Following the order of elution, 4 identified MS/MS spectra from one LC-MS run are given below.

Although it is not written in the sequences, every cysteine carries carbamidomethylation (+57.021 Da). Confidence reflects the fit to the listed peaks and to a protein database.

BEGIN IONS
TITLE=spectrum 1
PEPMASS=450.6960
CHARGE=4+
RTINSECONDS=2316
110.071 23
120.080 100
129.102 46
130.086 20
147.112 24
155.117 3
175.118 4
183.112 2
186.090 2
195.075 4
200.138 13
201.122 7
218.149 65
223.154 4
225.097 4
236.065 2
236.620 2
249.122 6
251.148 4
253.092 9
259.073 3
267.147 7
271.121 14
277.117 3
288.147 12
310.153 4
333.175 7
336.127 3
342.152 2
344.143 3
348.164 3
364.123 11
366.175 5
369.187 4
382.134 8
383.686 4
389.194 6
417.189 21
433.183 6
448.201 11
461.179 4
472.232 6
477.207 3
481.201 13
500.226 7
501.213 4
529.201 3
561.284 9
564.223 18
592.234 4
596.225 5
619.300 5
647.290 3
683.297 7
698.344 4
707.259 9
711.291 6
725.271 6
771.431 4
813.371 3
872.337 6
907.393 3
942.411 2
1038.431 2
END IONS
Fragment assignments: y1 147.112, y2 218.149, y3 333.175, y4 448.201, y5 561.284, y6 698.344, y7 813.371, y8 942.411, b2 288.147, b3 417.189, b4 564.223, b5 711.291, y1-H2O 129.102, y1-NH3 130.086, y2-H2O 200.138, y2-NH3 201.122, b2-NH3 271.121, b4-CH4SO 500.226, b5-CH4SO 647.290, b8-CH4SO 1038.431, a3 389.194, a5 683.297, int. HI-CO 223.154, int. DH-CO 225.097, int. FE-CO 249.122, int. HI 251.148, int. DH 253.092, int. FE 277.117, int. IDD 344.143, int. EDH-H2O 364.123, int. DHI 366.175, int. EDH 382.134, int. REM[Oxidation] 433.183, int. DHID 481.201, int. FEDH 529.201, immonium H 110.071, immonium F 120.080
Candidates: {"MREM[Oxidation]FFEDHIDDAK": "98%"}
Bonds covered: 12 of 13 | From protein: CCR4-NOT transcription complex subunit 7 (CNOT7, Q9UIV1) | Position in protein: 241-254

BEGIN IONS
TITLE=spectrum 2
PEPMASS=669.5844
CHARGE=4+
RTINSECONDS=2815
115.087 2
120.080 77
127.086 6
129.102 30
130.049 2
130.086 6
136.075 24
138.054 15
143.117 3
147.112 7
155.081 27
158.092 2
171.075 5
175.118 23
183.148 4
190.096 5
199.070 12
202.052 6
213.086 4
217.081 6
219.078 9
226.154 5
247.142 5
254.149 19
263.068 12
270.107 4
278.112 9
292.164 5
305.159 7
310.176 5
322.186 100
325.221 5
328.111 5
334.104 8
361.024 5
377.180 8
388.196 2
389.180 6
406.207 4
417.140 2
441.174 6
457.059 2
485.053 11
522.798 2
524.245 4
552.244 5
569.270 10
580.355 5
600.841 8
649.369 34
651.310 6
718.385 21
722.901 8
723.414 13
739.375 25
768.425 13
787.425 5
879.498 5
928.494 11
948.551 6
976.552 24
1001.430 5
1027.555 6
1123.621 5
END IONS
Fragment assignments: y1 175.118, y2 322.186, y6 718.385, y9^2 522.798, y11^2 600.841, y12^2 649.369, y13^2 722.901, y14^2 787.425, b2 292.164, b3 406.207, b4 569.270, b6 739.375, b8 1001.430, y1-NH3 158.092, y2-NH3 305.159, y8-NH3 928.494, y9-NH3 1027.555, b3-H2O 388.196, b3-NH3 389.180, b4-NH3 552.244, b5-NH3 651.310, int. PG-CO 127.086, int. PG 155.081, int. DT-H2O 199.070, int. DT 217.081, int. AM[Oxidation] 219.078, int. PGV 254.149, int. M[Oxidation]D 263.068, int. YN 278.112, int. AM[Oxidation]D 334.104, int. NYV 377.180, int. YNY 441.174, int. PGVVAR 580.355, immonium F 120.080, immonium Y 136.075
Candidates: {"KYNYVAM[Oxidation]DTEFPGVVARPIGEFR": "99%"}
Bonds covered: 13 of 22 | From protein: CCR4-NOT transcription complex subunit 7 (CNOT7, Q9UIV1) | Position in protein: 33-55

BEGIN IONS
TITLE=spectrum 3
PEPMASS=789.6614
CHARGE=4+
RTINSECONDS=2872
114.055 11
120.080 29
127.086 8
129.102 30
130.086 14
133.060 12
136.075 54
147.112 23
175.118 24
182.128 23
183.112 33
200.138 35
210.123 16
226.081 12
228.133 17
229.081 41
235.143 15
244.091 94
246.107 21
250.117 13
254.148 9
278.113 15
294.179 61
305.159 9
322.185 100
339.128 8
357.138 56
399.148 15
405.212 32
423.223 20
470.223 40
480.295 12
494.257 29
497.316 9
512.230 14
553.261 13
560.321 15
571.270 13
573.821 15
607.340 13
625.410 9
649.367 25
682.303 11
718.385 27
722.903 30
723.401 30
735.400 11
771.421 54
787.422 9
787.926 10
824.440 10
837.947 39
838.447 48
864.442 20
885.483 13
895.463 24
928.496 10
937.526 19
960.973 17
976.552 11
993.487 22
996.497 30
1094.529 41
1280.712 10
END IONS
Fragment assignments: y1 175.118, y2 322.185, y6 718.385, y12^2 649.367, y13^2 722.903, y14^2 787.422, y15^2 837.947, y16^2 895.463, y17^2 960.973, y18^2 996.497, b2 228.133, b4 497.316, b5 625.410, y2-NH3 305.159, y8-NH3 928.496, y12-NH3 1280.712, b2-H2O 210.123, b4-NH3 480.295, b7-NH3 885.483, b9-H2O^2 573.821, a2 200.138, int. PGV 254.148, immonium F 120.080, immonium Y 136.075, y13^2 13C 723.401, y14^2 13C 787.926, y15^2 13C 838.447
Candidates: {"QVIRKYNYVAMDTEFPGVVARPIGEFR": "99%"}
Bonds covered: 13 of 26 | From protein: CCR4-NOT transcription complex subunit 7 (CNOT7, Q9UIV1) | Position in protein: 29-55

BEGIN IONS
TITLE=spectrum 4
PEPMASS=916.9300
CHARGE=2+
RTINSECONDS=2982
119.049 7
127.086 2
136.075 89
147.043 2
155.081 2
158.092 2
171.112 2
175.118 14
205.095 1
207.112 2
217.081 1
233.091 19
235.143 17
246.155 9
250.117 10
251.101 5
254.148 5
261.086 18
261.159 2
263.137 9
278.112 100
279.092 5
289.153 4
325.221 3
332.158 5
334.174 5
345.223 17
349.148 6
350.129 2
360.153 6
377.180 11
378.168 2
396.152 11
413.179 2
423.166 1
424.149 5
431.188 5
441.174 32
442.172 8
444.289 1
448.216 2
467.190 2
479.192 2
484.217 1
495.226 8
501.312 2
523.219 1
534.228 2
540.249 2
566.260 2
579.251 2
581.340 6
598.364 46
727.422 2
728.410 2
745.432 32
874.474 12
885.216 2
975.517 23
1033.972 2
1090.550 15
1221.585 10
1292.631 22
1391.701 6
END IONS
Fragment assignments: y1 175.118, y2 246.155, y3 345.223, y4 444.289, y5 501.312, y6 598.364, y7 745.432, y8 874.474, y9 975.517, y10 1090.550, y11 1221.585, y12 1292.631, y13 1391.701, b2 278.112, b3 441.174, b4 540.249, y1-NH3 158.092, y6-NH3 581.340, y7-NH3 728.410, b2-NH3 261.086, b3-H2O 423.166, b3-NH3 424.149, b4-NH3 523.219, a2 250.117, a3 413.179, int. PG-CO 127.086, int. PG 155.081, int. VA 171.112, int. DT 217.081, int. YV-CO 235.143, int. PGV 254.148, int. YV 263.137, int. YVA 334.174, int. NYV 377.180, int. EFPG 431.188, int. NYVA 448.216, immonium Y 136.075
Candidates: {"YNYVAMDTEFPGVVAR picked at isotope +1": "90%"}
Bonds covered: 14 of 15 | From protein: CCR4-NOT transcription complex subunit 7 (CNOT7, Q9UIV1) | Position in protein: 34-49

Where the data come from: Material from Homo sapiens was analysed. Digestion: trypsin. Fragmentation | HCD.